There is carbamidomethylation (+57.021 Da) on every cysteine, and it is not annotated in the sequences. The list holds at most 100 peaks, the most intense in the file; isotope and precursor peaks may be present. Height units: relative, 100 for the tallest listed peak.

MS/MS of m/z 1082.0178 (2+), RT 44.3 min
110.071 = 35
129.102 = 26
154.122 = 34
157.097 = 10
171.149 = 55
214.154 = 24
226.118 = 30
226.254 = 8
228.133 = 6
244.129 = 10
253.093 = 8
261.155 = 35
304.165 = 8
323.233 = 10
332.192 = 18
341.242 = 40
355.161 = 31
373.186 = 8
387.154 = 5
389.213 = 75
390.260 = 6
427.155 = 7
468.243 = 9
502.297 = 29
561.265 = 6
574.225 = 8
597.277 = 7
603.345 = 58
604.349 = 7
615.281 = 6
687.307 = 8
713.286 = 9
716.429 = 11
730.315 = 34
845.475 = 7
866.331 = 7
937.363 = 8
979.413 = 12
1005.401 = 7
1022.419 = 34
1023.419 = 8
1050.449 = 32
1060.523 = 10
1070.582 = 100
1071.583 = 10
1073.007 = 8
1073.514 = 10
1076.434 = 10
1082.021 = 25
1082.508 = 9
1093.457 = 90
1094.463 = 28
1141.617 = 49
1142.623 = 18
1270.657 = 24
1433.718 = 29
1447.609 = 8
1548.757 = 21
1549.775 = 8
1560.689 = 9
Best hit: (+43.01)-LFSSHDYEAPQEITLGANK, 0.85
Formula: C95H143N25O33 | Monoisotopic mass: 2162.0280 Da | Cleavages seen: 14 of 18 | Protein: Peptidyl-prolyl cis-trans isomerase FKBP10 (Fkbp10, Q61576) | Protein positions: 415-433 | Organism: Mus musculus | Stretches of unproven order: S3-H5, P10-Q11, N18-K19
Annotated peaks:
110.071: Imm-H
129.102: a1
157.097: b1
226.118: int(PQ)
244.129: y2-NH3
253.093: int(HD)
261.155: y2
304.165: b2
332.192: y3
355.161: int(PQE)
373.186: b3-H2O
389.213: y4
427.155: int(SSHD)
468.243: int(PQEI)
502.297: y5
597.277: b5-H2O
603.345: y6
604.349: y6 iso1
615.281: b5
716.429: y7
730.315: b6
845.475: y8
1022.419: b8
1023.419: b8 iso1
1070.582: y10
1071.583: y10 iso1
1073.007: precursor-H2O 2+
1073.514: precursor-H2O 2+ iso1
1082.021: precursor 2+
1093.457: b9
1094.463: b9 iso1
1141.617: y11
1142.623: y11 iso1
1270.657: y12
1433.718: y13
1447.609: b12
1548.757: y14
1560.689: b13

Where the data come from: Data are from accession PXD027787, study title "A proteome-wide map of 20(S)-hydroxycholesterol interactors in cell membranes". Source organism: Mus musculus. The sample: strain: NIH3T3; material: cell lysate; extract: biotinylated 20(S)-hydroxycholesterol probe pulldown. The digestion used trypsin. Fragmentation technique: HCD.